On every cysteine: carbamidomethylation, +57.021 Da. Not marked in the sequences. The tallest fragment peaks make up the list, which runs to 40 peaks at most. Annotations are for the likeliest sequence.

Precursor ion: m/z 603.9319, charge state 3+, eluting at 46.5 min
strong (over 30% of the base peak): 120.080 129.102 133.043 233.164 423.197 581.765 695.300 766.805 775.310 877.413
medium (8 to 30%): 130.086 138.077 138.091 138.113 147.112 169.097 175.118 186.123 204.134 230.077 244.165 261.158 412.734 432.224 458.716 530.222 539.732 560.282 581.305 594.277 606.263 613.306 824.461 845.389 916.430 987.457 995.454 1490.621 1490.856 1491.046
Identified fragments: 147.112 -> y1 +K; 204.134 -> y2 +G; 560.282 -> y5 +NNQ; 995.454 -> y9; 695.300 -> y12(2+) +PCH; 775.310 -> y13(2+) +C; 261.158 -> b2 +FL; 129.102 -> y1-H2O; 130.086 -> y1-NH3; 186.123 -> y2-H2O; 766.805 -> y13-NH3(2+); 233.164 -> a2; 120.080 -> Imm-F; 133.043 -> Imm-C(cam)
Proposed peptides:
#1 FLCPCHGSQYNNQGK | high, 90%
Formula: C76H112N24O24S2; Calculated mass: 1808.7723 Da; Precursor mass error: +0.9 ppm; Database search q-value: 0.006; Precursor neutral mass: 1808.774 Da; Order taken from the database: F1-L2, P4-H6, G7-Y10, N11-Q13

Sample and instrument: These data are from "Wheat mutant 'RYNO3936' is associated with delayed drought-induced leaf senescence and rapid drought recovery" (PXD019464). Sample species: Triticum aestivum. Conditions of this sample: material: leaf. Digestion of the proteins employed trypsin. Acquisition was done on Orbitrap Fusion.